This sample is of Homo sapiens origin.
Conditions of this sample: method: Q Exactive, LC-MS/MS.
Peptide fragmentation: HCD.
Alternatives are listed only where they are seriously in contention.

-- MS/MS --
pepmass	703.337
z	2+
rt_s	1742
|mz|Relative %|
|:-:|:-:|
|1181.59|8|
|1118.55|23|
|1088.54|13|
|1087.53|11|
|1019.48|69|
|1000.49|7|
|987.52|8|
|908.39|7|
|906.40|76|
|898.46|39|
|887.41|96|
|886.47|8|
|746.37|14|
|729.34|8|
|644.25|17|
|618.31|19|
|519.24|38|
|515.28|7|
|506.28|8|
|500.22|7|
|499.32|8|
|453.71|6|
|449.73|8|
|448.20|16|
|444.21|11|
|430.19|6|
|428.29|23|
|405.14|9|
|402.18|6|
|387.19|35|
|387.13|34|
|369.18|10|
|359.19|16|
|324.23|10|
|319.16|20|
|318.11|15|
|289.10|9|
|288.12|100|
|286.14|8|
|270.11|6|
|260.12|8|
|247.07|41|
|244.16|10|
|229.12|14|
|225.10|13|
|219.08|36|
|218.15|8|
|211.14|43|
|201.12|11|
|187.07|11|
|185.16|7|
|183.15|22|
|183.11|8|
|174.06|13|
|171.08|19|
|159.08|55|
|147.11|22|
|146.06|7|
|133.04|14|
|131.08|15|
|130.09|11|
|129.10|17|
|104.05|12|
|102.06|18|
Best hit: TGEVIC[Carbamidomethyl]QVAEGDK
Est. probability: 0.99
Mods: carbamidomethylation on C6 | Chemical formula: C57H96N16O23S | Calculated mass: 1404.6555 Da | Backbone bonds with an ion: 10 of 12 | Protein: Aldehyde dehydrogenase, mitochondrial (ALDH2, P05091) | Protein's organism: Homo sapiens | Observed mass: 1404.659 Da | Residues the ladder does not order: T1-G2, G11-D12
Peak assignments: 102.06 imm E, 129.10 y(1)-H2O, 130.09 y(1)-NH3, 131.08 a(2), 133.04 imm C(cam), 147.11 y(1), 159.08 b(2), 187.07 internal GE, 201.12 internal EV-CO, 229.12 internal EV, 260.12 a(3), 270.11 b(3)-H2O, 286.14 internal GEV, 288.12 b(3), 289.10 internal C[Carbamidomethyl]Q, 319.16 y(3), 359.19 a(4), 369.18 b(4)-H2O, 387.19 b(4), 402.18 internal IC[Carbamidomethyl]Q, 430.19 y(4)-H2O, 448.20 y(4), 453.71 y(8)^2+, 519.24 y(5), 618.31 y(6), 729.34 y(7)-NH3, 746.37 y(7), 906.40 y(8), 1019.48 y(9), 1118.55 y(10)
Apparently also in the isolation window: DMASLPSESNEPK/2 at m/z 702.82, with 244.16 y(2), 247.07 b(2), 318.11 b(3), 405.14 b(4), 887.41 y(8), 1000.49 y(9), 1087.53 y(10)